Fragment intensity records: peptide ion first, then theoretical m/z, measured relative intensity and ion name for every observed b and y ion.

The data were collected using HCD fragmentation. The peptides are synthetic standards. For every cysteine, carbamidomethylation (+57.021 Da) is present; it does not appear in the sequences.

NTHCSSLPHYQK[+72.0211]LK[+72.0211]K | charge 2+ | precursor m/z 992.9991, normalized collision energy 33
147.113  6 "y1" / 347.229  38 "y2" / 353.157  27 "b3" / 460.313  37 "y3" / 660.429  23 "y4" / 788.488  20 "y5" /
951.551  24 "y6" / 1088.610  9 "y7" / 1185.663  100 "y8" / 1298.747  8 "y9" / 1385.779  13 "y10" / 1472.811  18 "y11"

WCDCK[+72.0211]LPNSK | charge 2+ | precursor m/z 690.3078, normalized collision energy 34
147.113  43 "y1" / 234.145  25 "y2" / 348.188  11 "y3" / 445.241  100 "y4" / 558.325  16 "y5"

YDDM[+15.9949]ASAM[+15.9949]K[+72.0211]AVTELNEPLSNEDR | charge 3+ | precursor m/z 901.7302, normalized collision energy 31
175.119  29 "y1" / 279.098  3 "b2" / 290.146  7 "y2" / 394.124  8 "b3" / 415.704  10 "y7^2" / 419.188  9 "y3" /
480.225  2 "y8^2" / 533.231  6 "y4" / 537.247  4 "y9^2" / 541.160  23 "b4" / 559.212  14 "b9^2" / 594.731  21 "b10^2" /
612.197  14 "b5" / 620.263  25 "y5" / 644.265  10 "b11^2" / 658.310  1 "y11^2" / 694.789  1 "b12^2" / 699.229  7 "b6" /
733.348  8 "y6" / 758.368  2 "y13^2" / 759.310  5 "b13^2" / 770.266  4 "b7" / 830.400  100 "y7" / 893.945  3 "y15^2" /
917.302  12 "b8" / 937.395  1 "b16^2" / 959.443  24 "y8" / 1042.464  1 "b18^2" / 1046.497  2 "y18^2" / 1073.486  45 "y9" /
1117.418  2 "b9" / 1186.570  11 "y10" / 1188.455  3 "b10" / 1287.523  4 "b11" / 1315.612  10 "y11" / 1388.571  1 "b12" /
1416.660  22 "y12" / 1515.729  3 "y13" / 1517.613  1 "b13" / 1586.766  1 "y14"

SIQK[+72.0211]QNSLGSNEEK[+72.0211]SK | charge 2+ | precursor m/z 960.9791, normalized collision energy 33
147.113  26 "y1" / 201.123  34 "b2" / 234.145  41 "y2" / 329.182  100 "b3" / 434.261  52 "y3" / 529.298  34 "b4" /
563.304  26 "y4" / 806.389  26 "y6" / 893.421  19 "y7" / 950.443  91 "y8" / 1264.602  29 "y11"

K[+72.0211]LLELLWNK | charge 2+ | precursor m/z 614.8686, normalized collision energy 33
147.113  16 "y1" / 261.156  42 "y2" / 314.207  48 "b2" / 427.292  29 "b3" / 447.235  63 "y3" / 556.334  14 "b4" /
560.319  27 "y4" / 669.418  9 "b5" / 673.403  27 "y5" / 782.502  4 "b6" / 802.446  38 "y6" / 915.530  100 "y7" /
1028.614  27 "y8"

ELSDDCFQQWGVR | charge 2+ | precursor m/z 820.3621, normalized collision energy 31
175.119  100 "y1" / 331.209  69 "y3" / 517.288  49 "y4" / 560.220  17 "b5" / 598.269  36 "y9^2" / 645.347  32 "y5" /
720.250  2 "b6" / 773.405  50 "y6" / 920.474  67 "y7" / 1080.504  19 "y8" / 1195.531  41 "y9" / 1310.558  11 "y10" /
1397.590  17 "y11"

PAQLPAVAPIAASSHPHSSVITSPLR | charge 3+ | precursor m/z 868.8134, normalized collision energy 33
169.097  20 "b2" / 175.119  15 "y1" / 288.203  4 "y2" / 297.156  100 "b3" / 410.240  23 "b4" / 472.288  4 "y4" /
686.420  4 "y6" / 929.003  30 "y18^2" / 959.552  6 "y9" / 964.521  21 "y19^2" / 1014.055  5 "y20^2" / 1098.100  51 "y22^2" /
1193.664  46 "y11" / 1330.723  8 "y12" / 1504.787  10 "y14" / 1575.824  8 "y15" / 1646.861  6 "y16" / 1856.998  9 "y18"